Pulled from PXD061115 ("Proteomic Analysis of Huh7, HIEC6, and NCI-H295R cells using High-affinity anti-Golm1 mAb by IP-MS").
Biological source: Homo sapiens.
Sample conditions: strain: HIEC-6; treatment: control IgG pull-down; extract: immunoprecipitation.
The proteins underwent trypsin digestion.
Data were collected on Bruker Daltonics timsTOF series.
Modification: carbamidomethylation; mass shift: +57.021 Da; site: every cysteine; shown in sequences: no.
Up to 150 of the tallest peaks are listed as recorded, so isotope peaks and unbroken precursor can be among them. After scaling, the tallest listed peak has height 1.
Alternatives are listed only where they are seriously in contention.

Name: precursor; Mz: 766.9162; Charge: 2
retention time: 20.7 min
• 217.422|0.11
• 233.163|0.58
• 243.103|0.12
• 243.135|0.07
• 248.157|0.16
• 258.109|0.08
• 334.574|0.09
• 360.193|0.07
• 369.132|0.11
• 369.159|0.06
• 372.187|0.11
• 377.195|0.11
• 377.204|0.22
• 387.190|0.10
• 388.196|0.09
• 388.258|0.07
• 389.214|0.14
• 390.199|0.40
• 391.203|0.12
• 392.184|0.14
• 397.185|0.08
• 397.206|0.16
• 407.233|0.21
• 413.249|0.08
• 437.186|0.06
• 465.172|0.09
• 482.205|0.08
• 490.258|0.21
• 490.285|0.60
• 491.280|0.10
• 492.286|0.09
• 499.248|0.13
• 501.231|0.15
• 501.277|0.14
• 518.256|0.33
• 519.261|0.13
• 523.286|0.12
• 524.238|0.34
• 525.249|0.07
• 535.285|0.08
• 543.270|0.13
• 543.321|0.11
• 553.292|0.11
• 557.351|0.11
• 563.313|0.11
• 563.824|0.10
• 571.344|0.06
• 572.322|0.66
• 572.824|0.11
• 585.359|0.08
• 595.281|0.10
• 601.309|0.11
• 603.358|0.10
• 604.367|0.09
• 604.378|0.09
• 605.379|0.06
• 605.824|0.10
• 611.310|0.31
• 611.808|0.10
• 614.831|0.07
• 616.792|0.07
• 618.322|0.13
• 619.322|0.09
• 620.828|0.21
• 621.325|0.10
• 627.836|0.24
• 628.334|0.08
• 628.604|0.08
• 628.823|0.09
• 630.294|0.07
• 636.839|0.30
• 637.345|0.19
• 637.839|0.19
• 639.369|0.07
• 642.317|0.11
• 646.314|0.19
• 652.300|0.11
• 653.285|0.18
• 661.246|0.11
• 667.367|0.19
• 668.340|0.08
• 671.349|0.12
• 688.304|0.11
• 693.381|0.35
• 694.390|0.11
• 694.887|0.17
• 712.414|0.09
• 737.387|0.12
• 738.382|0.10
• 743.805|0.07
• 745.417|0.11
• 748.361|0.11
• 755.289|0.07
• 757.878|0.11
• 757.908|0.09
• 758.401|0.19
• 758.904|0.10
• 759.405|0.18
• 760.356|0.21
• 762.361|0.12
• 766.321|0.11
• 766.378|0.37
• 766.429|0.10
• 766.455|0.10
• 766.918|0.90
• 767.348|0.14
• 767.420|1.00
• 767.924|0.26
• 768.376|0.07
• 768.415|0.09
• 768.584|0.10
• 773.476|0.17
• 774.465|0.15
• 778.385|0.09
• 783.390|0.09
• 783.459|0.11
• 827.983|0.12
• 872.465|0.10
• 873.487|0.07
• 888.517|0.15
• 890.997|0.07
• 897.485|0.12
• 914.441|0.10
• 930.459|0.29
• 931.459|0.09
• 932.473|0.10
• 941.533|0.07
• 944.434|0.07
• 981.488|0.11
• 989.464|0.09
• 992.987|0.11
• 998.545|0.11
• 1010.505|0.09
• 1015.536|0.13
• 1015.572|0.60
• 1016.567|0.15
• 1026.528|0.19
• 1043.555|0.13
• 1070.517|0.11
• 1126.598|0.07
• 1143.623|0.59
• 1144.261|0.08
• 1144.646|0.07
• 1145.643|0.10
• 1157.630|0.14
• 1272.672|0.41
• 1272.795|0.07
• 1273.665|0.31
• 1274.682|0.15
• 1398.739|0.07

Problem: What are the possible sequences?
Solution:
1. FLEQQNK(ac)LLETK, strong, 90%

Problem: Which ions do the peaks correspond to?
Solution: 233.163 is a2, 248.157 is y2, 258.109 is internal EQ, 372.187 is b3-18, 377.204 is y3, 390.199 is b3, 391.203 is b3 13C, 490.285 is y4, 499.248 is internal LEQQ, 501.231 is b4-17, 518.256 is b4, 519.261 is b4 13C, 563.313 is y9-18(2+), 572.322 is y9(2+), 572.824 is y9(2+) 13C, 585.359 is y5-18, 618.322 is a5, 619.322 is a5 13C, 627.836 is y10-18(2+), 628.334 is y10-18(2+) 13C, 636.839 is y10(2+), 637.345 is y10(2+) 13C, 646.314 is b5, 693.381 is y11(2+), 757.908 is precursor-18(2+), 758.401 is precursor-17(2+), 758.904 is precursor-17(2+) 13C, 760.356 is b6, 766.918 is precursor(2+), 767.420 is precursor(2+) 13C, 767.924 is precursor(2+) 13C2, 773.476 is y6, 930.459 is b7, 931.459 is b7 13C, 998.545 is y8-17, 1015.572 is y8, 1016.567 is y8 13C, 1026.528 is b8-17, 1043.555 is b8, 1126.598 is y9-17, 1143.623 is y9, 1272.672 is y10, 1273.665 is y10 13C